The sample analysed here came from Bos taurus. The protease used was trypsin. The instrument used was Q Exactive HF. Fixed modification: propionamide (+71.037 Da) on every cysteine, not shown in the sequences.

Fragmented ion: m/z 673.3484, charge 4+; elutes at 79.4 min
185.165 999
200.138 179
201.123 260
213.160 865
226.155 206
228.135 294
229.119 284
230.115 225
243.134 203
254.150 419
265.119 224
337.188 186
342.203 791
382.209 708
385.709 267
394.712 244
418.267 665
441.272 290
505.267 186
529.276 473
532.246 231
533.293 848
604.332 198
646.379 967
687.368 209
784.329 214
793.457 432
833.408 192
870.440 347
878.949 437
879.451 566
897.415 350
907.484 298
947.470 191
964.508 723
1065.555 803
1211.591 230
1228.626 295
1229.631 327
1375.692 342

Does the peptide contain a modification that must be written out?
No reportable modification.

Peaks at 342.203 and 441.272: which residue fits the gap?
Observed difference: 99.069. Matching residue: valine (V). Residue mass: 99.068.

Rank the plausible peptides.
VLEVYTTQPGVQFYTGNFLDGTLK [0.99]

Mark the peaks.
185.165 is a2, 200.138 is int VQ-CO, 201.123 is y4-NH3(2+), 213.160 is b2, 228.135 is int VQ, 229.119 is int EV, 230.115 is int TQ, 243.134 is int LE, 254.150 is int PGV, 265.119 is int YT, 342.203 is b3, 382.209 is int QPGV, 418.267 is y4, 441.272 is b4, 505.267 is int LEVY, 529.276 is int PGVQF, 533.293 is y5, 604.332 is b5, 646.379 is y6, 687.368 is b6-H2O, 870.440 is y16-NH3(2+), 878.949 is y16(2+), 879.451 is y16(2+) isotope, 907.484 is y8, 964.508 is y9, 1065.555 is y10, 1211.591 is y11-NH3, 1228.626 is y11, 1229.631 is y11 isotope, 1375.692 is y12

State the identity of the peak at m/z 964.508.
m/z 964.508 is assigned as y9, that is, the last 9 residues (GNFLDGTLK), charge 1+.

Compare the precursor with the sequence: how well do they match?
Error in ppm: +0.2 (calculated m/z 673.3483).